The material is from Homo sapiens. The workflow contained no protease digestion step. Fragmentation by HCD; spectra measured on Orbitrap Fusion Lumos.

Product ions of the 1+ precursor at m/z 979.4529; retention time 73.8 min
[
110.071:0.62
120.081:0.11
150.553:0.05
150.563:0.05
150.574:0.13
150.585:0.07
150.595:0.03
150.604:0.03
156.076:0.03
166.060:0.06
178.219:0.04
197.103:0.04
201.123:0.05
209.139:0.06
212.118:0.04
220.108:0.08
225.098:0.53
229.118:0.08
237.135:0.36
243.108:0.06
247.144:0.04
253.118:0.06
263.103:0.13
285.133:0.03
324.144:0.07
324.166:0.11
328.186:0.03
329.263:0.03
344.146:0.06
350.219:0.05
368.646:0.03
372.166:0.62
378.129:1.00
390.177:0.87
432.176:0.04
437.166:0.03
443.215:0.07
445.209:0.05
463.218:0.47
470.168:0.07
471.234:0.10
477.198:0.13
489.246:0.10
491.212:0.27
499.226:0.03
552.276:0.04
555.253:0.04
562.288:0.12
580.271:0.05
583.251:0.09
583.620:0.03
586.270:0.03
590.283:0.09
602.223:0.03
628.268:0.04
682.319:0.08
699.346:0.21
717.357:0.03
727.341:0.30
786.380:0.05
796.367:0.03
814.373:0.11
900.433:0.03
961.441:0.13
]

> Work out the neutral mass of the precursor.
By the relation M = (m/z − 1.00728) × 1, M is 978.446 Da.

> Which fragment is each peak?
378.129 [b3] | 390.177 [y3] | 372.166 [y3-H2O] | 110.071 [imm. H] | 225.098 [int. HS] | 463.218 [a4] | 237.135 [int. VH] | 727.341 [b6] | 491.212 [b4] | 699.346 [y6-H2O] | 263.103 [b2] | 961.441 [parent-H2O] | 562.288 [a5] | 814.373 [b7] | 120.081 [imm. F] | 324.166 [int. VHS] | 471.234 [y4-H2O] | 489.246 [y4] | 590.283 [b5] | 229.118 [int. DI] | 443.215 [int. DDIV] | 209.139 [int. VH-CO] | 344.146 [int. DDI] | 253.118 [y2] | 201.123 [int. DI-CO] | 350.219 [int. IVH] | 786.380 [a7] | 197.103 [int. HS-CO] | 717.357 [y6] | 328.186 [int. DIV] | 796.367 [b7-H2O]

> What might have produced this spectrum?
FDDIVHSF 99%

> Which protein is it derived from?
Fatty acid synthase (FASN, P49327), residues 546 to 553.

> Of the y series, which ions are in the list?
y2, y3, y4 and y6.

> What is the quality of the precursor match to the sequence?
The m/z calculates to 979.4520, so the error is +0.9 ppm.

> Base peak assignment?
The peak at m/z 378.129 is the ion b3, which here means the first 3 residues (FDD), charge 1+.